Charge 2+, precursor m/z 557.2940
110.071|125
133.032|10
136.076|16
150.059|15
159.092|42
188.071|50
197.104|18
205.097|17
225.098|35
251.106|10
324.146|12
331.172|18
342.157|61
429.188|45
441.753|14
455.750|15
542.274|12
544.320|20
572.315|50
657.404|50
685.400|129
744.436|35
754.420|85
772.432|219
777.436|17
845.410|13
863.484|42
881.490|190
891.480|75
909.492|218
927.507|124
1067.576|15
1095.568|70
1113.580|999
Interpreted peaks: 110.07 is imm. H, 159.09 is imm. W, 205.10 is y_1, 324.15 is y_2-H2O, 331.17 is b_3, 342.16 is y_2, 429.19 is y_3, 542.27 is y_4, 544.32 is a_5, 572.32 is b_5, 657.40 is a_6, 685.40 is b_6, 744.44 is a_7, 754.42 is b_7-H2O, 772.43 is b_7, 881.49 is a_8, 891.48 is b_8-H2O, 909.49 is b_8, 1113.58 is precursor
Best candidate: SSRQIISHW
Confidence: very high
Other possibilities: none found
Elemental formula: C49H76N16O14
Error: +0.7 ppm
Explained intensity: 84%
Backbone bonds with an ion: 5 of 8
Precursor neutral mass: 1112.573 Da
Order not fixed by the main ion series: S1-R3, Q4-I5

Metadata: Taxon: Homo sapiens. Recorded for this sample: material: primary tumor tissue (colon); clinical group: colorectal adenocarcinoma; extract: HLA class I peptides (W6/32 immunoprecipitation). No protease was used to prepare these peptides. MS instrument: Orbitrap Ascend.